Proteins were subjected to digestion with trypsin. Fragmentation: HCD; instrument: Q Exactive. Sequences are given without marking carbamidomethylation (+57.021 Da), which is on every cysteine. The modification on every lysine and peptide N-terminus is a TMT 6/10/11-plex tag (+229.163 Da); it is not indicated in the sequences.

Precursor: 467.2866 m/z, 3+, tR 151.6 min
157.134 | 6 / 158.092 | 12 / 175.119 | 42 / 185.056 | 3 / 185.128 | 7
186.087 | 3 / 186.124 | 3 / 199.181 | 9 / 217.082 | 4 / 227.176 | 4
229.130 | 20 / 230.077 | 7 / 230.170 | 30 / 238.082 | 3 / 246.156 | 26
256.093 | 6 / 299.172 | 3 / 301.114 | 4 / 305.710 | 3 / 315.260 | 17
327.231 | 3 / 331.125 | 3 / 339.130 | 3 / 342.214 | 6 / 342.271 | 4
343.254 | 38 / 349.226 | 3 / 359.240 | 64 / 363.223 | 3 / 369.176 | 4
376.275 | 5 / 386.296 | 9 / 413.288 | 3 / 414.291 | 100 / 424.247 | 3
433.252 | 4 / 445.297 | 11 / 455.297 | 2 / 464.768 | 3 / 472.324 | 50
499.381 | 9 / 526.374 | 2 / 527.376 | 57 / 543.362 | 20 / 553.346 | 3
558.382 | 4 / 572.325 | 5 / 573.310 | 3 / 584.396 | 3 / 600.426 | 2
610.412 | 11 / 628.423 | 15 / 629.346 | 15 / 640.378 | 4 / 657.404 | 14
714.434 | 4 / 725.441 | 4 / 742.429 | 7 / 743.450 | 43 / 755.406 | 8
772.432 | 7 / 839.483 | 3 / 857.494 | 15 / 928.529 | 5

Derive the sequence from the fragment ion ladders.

The precursor, m/z 467.2866 with charge state 3+, has neutral mass 1398.838 Da.

Beginning at water plus a proton (19.018), read the y ions from the C-terminus:
y1 175.119: +156.101 = R
y2 246.156: +71.037 = A
y3 359.240: +113.084 = L/I
y4 472.324: +113.084 = L/I
y5 543.362: +71.038 = A
y6 657.404: +114.042 = N
y7 772.432: +115.028 = D
Last y -> MH+ (whole peptide): 627.41 = a gap that this step does not resolve

The b-ion series, read from the N-terminus, with a start of 1.007 (one proton):
b1 343.254: +342.247 = L/I with the terminal +229.16
b2 414.291: +71.037 = A
b3 527.376: +113.085 = L/I
b4 628.423: +101.047 = T
b5 743.450: +115.027 = D
b6 857.494: +114.044 = N
b7 928.529: +71.035 = A

Sequence matched: IALTDNALIAR (theoretical mass 1398.840 Da). Caveat: nothing in these steps tells L from I.

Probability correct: 99%
Identified fragments: 157.134 = internal AL-CO; 158.092 = y1-NH3; 175.119 = y1; 185.128 = internal AL; 186.087 = internal NA; 199.181 = internal LI-CO; 217.082 = internal TD; 227.176 = internal LI; 229.130 = y2-NH3; 230.077 = internal DN; 230.170 = cleaved tag; 246.156 = y2; 299.172 = internal NAL; 301.114 = internal DNA; 315.260 = a1; 331.125 = internal TDN; 342.214 = y3-NH3; 343.254 = b1; 359.240 = y3; 386.296 = a2; 414.291 = b2; 455.297 = y4-NH3; 472.324 = y4; 499.381 = a3; 527.376 = b3; 543.362 = y5; 600.426 = a4; 610.412 = b4-H2O; 628.423 = b4; 640.378 = y6-NH3; 657.404 = y6; 725.441 = b5-H2O; 743.450 = b5; 755.406 = y7-NH3; 772.432 = y7; 839.483 = b6-H2O; 857.494 = b6; 928.529 = b7